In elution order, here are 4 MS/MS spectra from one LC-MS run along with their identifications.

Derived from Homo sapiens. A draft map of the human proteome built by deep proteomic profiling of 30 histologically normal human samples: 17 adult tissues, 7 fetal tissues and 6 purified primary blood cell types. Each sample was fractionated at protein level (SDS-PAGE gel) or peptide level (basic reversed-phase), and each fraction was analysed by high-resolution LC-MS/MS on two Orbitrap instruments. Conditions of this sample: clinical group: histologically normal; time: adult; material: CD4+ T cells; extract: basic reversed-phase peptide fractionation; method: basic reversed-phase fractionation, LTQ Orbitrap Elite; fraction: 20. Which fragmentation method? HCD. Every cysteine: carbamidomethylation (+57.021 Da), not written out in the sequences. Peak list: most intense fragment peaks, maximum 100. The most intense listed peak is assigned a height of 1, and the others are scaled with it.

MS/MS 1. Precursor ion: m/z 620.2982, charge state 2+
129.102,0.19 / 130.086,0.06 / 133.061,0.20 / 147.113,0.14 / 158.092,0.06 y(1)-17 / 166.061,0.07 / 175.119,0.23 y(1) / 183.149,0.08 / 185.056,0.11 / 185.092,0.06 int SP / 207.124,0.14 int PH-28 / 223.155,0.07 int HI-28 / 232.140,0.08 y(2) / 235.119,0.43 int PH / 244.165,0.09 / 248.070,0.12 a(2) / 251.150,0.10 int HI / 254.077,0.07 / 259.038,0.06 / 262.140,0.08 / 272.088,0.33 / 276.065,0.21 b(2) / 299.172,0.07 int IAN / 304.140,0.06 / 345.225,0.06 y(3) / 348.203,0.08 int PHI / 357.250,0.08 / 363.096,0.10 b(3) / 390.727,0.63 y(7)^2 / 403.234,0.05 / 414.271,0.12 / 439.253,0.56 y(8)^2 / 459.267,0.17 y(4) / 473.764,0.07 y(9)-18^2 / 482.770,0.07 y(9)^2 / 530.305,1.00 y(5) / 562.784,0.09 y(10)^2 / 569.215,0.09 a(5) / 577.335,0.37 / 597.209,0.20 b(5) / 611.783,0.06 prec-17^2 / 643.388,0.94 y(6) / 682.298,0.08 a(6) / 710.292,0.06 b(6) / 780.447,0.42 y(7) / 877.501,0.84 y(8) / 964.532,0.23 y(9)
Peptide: DCSPHIANIGR (prob. 0.99)
From protein: F-actin-capping protein subunit beta (CAPZB, P47756); Protein positions: 205-215; Neutral mass: 1238.582 Da

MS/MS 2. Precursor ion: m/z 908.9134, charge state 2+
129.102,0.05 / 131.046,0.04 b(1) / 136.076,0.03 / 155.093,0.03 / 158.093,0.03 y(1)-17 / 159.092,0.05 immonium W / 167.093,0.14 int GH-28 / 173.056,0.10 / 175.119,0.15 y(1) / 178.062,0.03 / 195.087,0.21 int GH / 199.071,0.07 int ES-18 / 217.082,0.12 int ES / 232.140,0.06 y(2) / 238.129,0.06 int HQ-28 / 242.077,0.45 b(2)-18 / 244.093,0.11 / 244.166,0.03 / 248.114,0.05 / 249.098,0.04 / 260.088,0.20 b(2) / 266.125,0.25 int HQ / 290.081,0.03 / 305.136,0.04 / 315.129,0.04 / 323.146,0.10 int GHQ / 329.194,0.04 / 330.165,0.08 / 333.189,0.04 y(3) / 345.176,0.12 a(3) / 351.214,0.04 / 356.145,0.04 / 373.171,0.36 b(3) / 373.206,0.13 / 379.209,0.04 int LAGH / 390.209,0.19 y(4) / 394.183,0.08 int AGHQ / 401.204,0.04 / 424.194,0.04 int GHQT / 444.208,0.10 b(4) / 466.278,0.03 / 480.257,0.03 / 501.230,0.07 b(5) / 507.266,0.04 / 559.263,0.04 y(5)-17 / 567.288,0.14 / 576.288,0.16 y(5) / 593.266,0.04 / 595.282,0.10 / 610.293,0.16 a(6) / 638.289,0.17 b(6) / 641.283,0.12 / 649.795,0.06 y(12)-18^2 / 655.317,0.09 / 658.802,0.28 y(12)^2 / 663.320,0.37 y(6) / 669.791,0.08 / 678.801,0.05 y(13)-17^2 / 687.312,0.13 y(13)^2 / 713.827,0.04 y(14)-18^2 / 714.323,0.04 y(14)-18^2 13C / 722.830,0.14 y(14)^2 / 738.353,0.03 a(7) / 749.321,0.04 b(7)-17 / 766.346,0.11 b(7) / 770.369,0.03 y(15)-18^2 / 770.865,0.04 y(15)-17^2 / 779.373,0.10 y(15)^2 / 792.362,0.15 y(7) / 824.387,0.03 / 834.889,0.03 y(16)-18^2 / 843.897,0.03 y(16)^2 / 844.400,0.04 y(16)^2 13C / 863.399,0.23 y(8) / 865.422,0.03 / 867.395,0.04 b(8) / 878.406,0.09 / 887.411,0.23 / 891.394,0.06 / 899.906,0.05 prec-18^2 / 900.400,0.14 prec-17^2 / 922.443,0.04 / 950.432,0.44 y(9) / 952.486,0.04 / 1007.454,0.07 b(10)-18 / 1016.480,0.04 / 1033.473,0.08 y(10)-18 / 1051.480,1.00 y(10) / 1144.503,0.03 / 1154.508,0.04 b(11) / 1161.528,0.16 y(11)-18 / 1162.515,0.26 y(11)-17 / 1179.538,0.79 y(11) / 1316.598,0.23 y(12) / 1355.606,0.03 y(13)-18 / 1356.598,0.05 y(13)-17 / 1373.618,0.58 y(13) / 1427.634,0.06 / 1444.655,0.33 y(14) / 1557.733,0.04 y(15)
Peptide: (carb)-SELAGHQTSAESWGTGR (prob. 0.99)
From protein: Large ribosomal subunit protein uL4 (RPL4, P36578); Protein positions: 55-71; Neutral mass: 1815.812 Da

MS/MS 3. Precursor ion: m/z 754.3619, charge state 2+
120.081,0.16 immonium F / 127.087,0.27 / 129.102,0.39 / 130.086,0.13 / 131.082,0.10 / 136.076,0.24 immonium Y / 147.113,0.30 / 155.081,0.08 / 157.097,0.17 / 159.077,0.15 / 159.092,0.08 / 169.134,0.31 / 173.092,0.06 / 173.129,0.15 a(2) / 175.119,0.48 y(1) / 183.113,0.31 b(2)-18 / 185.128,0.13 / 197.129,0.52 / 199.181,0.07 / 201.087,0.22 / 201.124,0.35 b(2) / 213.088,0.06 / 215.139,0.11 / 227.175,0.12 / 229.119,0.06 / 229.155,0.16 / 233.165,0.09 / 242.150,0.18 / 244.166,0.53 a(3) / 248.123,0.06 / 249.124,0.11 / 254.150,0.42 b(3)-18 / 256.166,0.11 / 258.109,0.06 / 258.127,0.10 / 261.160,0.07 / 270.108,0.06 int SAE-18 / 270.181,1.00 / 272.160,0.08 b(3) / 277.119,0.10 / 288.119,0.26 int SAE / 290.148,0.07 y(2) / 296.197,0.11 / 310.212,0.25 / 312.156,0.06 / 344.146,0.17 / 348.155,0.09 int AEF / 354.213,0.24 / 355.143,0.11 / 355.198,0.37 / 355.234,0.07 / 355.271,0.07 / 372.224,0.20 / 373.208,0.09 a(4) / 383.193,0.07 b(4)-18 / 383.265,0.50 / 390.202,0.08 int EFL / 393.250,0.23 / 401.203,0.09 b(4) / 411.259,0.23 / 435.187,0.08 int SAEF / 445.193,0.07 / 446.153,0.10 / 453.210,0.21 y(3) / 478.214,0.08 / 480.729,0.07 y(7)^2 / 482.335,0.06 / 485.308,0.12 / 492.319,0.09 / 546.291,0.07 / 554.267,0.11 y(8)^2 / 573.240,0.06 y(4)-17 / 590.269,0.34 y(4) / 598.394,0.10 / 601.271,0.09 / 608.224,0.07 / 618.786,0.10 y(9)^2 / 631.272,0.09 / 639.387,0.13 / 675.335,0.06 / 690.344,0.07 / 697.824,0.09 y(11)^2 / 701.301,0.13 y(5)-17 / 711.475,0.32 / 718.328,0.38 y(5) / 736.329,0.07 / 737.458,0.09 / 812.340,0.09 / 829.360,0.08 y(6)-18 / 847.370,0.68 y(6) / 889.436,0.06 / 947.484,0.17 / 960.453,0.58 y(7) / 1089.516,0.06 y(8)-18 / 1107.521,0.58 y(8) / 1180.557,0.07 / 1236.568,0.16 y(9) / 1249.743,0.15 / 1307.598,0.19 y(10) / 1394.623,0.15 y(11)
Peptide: LSAEFLEQHYDR (prob. 0.99)
From protein: Calcium-binding protein 39 (CAB39, Q9Y376); Protein positions: 198-209; Neutral mass: 1506.709 Da

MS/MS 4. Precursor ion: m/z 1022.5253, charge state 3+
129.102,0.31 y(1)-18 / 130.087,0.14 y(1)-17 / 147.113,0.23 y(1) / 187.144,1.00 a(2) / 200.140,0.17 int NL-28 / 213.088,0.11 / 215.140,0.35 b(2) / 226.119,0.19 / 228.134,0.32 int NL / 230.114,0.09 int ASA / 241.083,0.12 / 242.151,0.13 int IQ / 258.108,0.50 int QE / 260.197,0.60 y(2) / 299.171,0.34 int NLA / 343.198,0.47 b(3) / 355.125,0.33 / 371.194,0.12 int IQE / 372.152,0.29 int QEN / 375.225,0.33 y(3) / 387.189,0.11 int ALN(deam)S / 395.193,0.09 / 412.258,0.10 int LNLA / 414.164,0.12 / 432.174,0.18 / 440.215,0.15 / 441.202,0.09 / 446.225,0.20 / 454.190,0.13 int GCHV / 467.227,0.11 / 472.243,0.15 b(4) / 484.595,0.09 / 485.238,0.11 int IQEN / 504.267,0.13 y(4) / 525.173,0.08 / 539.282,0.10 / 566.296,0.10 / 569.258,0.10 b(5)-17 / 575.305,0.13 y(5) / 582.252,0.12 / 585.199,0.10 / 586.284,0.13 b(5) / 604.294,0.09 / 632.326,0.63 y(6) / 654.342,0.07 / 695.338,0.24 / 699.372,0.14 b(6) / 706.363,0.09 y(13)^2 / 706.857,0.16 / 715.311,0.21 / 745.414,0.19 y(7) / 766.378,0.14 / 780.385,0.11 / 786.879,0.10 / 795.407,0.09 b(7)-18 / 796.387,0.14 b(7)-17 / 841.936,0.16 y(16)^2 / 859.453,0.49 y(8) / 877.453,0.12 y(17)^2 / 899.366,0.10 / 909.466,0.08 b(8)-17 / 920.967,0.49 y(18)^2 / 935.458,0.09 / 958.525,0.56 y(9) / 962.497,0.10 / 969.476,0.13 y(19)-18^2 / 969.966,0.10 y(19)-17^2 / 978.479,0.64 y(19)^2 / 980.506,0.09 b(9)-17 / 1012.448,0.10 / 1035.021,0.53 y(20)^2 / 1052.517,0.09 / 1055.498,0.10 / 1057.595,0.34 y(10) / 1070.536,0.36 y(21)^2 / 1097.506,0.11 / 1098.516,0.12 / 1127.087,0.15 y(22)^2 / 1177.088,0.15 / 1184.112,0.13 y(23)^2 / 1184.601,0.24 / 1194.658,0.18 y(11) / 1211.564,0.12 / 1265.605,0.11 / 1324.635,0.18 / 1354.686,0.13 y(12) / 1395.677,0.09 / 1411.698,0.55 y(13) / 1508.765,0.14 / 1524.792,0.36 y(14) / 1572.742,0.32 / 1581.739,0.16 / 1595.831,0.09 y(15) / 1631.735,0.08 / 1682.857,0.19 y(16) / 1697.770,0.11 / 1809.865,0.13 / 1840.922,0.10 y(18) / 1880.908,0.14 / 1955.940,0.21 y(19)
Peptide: TIQENLNLALN(deam)SASAIGCHVVNIGAEDLK (prob. 0.99)
From protein: Plastin-2 (LCP1, P13796); Protein positions: 189-217; Neutral mass: 3064.554 Da